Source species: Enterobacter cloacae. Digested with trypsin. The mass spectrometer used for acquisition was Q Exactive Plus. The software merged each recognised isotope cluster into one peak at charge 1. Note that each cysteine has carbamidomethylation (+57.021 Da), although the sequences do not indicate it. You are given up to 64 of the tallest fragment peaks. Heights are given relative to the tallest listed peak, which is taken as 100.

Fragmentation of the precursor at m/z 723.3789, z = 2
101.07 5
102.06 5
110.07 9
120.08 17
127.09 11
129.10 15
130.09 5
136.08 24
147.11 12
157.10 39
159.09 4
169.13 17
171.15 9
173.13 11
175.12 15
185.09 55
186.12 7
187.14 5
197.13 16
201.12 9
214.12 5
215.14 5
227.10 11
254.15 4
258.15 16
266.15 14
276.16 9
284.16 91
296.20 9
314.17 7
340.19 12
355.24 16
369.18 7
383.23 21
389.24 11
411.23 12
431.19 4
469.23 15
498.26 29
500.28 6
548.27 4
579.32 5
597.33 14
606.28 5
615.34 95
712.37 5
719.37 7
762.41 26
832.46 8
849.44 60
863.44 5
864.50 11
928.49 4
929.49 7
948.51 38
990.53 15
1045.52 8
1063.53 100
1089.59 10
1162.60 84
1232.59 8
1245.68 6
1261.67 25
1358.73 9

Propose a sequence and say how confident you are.
1. SPVVDVSFPEIEK [0.99]

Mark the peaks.
m/z 1063.53: y(9)
m/z 615.34: y(5)
m/z 284.16: b(3)
m/z 1162.60: y(10)
m/z 849.44: y(7)
m/z 185.09: b(2)
m/z 157.10: a(2)
m/z 948.51: y(8)
m/z 498.26: b(5)
m/z 762.41: y(6)
m/z 1261.67: y(11)
m/z 383.23: b(4)
m/z 169.13: internal PV-CO
m/z 120.08: imm. F
m/z 355.24: a(4)
m/z 258.15: y(2)-H2O
m/z 197.13: internal PV
m/z 469.23: internal PEIE
m/z 129.10: y(1)-H2O
m/z 597.33: b(6)
m/z 266.15: b(3)-H2O
m/z 411.23: internal PVVD
m/z 147.11: y(1)
m/z 340.19: internal PEI
m/z 389.24: y(3)
m/z 227.10: internal PE
m/z 276.16: y(2)
m/z 296.20: internal PVV
m/z 1358.73: y(12)
m/z 1045.52: y(9)-H2O
m/z 314.17: internal VVD
m/z 579.32: b(6)-H2O
m/z 130.09: y(1)-NH3
m/z 102.06: imm. E
m/z 928.49: b(9)

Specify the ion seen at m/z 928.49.
Peak m/z 928.49 -> b(9): the first 9 residues (SPVVDVSFP), charge 1+.